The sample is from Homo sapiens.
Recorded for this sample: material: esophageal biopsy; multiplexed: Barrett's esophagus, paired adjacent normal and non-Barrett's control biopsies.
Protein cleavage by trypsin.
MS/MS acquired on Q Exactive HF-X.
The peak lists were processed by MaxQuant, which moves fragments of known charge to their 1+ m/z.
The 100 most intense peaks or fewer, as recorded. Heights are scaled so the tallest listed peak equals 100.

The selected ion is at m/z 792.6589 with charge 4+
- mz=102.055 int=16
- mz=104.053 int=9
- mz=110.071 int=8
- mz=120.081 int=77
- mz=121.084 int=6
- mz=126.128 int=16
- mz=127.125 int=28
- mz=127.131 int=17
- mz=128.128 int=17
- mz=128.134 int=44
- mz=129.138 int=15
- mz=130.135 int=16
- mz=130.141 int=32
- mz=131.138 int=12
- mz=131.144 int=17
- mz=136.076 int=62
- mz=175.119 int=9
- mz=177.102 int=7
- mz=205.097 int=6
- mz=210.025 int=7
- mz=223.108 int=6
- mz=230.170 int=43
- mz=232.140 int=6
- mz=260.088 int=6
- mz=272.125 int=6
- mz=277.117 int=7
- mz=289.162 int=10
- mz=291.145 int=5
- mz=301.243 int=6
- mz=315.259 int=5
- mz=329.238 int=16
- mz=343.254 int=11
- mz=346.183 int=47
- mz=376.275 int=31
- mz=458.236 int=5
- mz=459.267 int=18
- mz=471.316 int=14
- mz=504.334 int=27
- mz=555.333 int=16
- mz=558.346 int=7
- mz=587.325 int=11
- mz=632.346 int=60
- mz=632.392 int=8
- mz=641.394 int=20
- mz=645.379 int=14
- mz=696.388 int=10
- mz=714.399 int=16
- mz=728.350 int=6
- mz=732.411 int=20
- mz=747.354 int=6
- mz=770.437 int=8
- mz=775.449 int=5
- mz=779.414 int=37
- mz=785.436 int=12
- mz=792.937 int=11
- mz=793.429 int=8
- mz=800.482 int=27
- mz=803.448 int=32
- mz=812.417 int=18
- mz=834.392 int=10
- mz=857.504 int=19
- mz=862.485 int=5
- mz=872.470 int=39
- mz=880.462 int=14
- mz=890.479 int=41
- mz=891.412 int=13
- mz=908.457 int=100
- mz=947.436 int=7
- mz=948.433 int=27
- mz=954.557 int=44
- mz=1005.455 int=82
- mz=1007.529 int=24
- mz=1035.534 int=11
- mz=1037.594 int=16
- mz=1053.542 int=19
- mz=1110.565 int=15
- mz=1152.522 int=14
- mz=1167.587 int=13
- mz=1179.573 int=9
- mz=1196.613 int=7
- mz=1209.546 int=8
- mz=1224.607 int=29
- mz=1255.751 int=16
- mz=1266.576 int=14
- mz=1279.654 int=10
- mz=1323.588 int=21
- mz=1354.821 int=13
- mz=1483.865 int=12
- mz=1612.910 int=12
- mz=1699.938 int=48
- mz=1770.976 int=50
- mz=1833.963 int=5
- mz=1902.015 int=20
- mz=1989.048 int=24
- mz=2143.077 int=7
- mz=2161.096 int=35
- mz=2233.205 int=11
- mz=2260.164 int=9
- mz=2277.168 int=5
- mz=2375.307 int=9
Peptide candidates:
1. (+229.16)-ISSDFEVGDSMASEEVK(+229.16)QEHQK(+229.16): almost certain, 99%
Modified residues: a TMT 6/10/11-plex tag on the N-terminus, a TMT 6/10/11-plex tag on K17 and a TMT 6/10/11-plex tag on K22; Elemental formula: C127[13C]12H222N31[15N]3O47S; Bond coverage: 17 of 21; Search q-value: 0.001; Protein's organism: Homo sapiens; Precursor neutral mass: 3166.606 Da
Marked peaks: 908.46 = b6, 120.08 = F immonium, 632.35 = b4, 1770.98 = y11, 1699.94 = y10, 128.13 = reporter ion, 230.17 = cleaved tag, 779.41 = b5, 2161.10 = y15, 130.14 = reporter ion, 376.28 = y1, 127.13 = reporter ion, 504.33 = y2, 1989.05 = y13, 1007.53 = b7, 1902.02 = y12, 641.39 = y3, 131.14 = reporter ion, 127.13 = reporter ion, 128.13 = reporter ion, 102.06 = E immonium, 126.13 = reporter ion, 1255.75 = y6, 130.14 = reporter ion, 129.14 = reporter ion, 880.46 = a6, 1354.82 = y7, 131.14 = reporter ion, 1483.87 = y8, 1612.91 = y9, 343.25 = b1, 104.05 = M immonium, 2260.16 = y16, 1179.57 = b9, 110.07 = H immonium, 770.44 = y4, 2143.08 = y15-H2O, 260.09 = internal GDS, 272.13 = internal VGD, 121.08 = F immonium isotope, 315.26 = a1